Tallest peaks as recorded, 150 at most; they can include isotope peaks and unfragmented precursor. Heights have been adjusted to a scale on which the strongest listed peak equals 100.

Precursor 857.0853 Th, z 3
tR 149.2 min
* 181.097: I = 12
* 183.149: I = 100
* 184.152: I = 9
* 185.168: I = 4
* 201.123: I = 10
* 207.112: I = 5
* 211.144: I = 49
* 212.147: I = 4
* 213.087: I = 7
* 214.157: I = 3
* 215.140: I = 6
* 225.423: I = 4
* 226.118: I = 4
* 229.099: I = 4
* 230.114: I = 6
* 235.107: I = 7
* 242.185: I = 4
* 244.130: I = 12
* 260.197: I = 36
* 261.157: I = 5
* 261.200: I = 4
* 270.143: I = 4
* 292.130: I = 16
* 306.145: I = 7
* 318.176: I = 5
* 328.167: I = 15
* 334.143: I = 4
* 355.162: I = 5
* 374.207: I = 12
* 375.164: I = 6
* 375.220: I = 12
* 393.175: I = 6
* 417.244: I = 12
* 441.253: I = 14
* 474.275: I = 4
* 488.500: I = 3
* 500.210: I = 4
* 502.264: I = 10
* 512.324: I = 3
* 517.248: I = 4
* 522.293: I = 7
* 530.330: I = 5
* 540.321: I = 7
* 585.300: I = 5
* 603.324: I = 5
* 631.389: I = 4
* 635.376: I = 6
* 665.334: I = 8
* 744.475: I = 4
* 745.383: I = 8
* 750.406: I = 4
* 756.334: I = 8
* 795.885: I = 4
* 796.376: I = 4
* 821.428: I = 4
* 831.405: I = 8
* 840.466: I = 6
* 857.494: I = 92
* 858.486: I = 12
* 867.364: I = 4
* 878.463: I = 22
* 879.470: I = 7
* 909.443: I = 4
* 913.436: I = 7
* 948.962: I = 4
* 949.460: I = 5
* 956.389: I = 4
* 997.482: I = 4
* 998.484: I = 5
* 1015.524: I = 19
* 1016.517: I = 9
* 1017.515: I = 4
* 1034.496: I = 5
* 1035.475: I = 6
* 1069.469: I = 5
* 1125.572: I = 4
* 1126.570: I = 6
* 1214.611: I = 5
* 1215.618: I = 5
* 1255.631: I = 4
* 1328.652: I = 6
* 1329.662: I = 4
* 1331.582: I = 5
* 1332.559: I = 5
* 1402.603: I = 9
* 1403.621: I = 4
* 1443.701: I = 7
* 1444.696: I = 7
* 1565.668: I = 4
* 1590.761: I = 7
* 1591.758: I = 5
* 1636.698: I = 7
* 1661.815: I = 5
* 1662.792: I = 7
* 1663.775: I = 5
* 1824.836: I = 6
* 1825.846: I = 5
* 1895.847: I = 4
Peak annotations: [(260.20, "y2+ +LK"), (375.22, "y3+ +D"), (522.29, "y4+ +F"), (635.38, "y5+ +L"), (750.41, "y6+ +D"), (821.43, "y7+ +A"), (878.46, "y8+ +G"), (1015.52, "y9+ +H"), (1214.61, "y11+ +AQ"), (1328.65, "y12+ +N"), (1443.70, "y13+ +D"), (1590.76, "y14+ +F"), (795.89, "y14++"), (1661.82, "y15+ +A"), (831.41, "y15++"), (1824.84, "y16+ +Y"), (1034.50, "y19++ +TAA"), (211.14, "b2+ +PI"), (374.21, "b3+ +Y"), (502.26, "b4+ +Q"), (603.32, "b5+ +T"), (745.38, "b7+ +AA"), (1126.57, "b10+ +YAF"), (242.19, "y2-H2O+"), (998.48, "y9-NH3+"), (1125.57, "y10-H2O+"), (585.30, "b5-H2O+"), (183.15, "a2+"), (474.28, "a4+"), (207.11, "int(AY-CO)"), (226.12, "int(TAA-H2O)"), (230.11, "int(QT)"), (235.11, "int(AY)"), (244.13, "int(TAA)"), (292.13, "int(YQ)"), (306.15, "int(AAY)"), (334.14, "int(AFD)"), (375.16, "int(YQT-H2O)"), (393.18, "int(YQT)"), (184.15, "a2+ iso1"), (212.15, "b2+ iso1"), (261.20, "y2+ iso1"), (879.47, "y8+ iso1"), (1215.62, "y11+ iso1"), (1329.66, "y12+ iso1"), (1444.70, "y13+ iso1"), (1591.76, "y14+ iso1"), (1825.85, "y16+ iso1")]
Rank 1: PIYQTAAYAFDNAQHGADLFDLK
Probability: 99%
Runners-up: none in contention
Mods: none
Theoretical neutral mass: 2568.2285 Da
Intensity explained: 56%
Backbone bonds with an ion: 18 of 22
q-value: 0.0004
Source protein: O-acetylhomoserine/O-acetylserine sulfhydrylase (metY, Q1LEF8)
Species: Cupriavidus metallidurans
Precursor neutral mass: 2568.234 Da

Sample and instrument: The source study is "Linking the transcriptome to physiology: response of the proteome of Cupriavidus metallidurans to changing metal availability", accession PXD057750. The sample under study is from Cupriavidus metallidurans CH34. Experimental condition: medium: Tris-buffered mineral salt medium with sodium gluconate. Proteolytic enzyme: trypsin. Instrument: Orbitrap Exploris 480, HCD.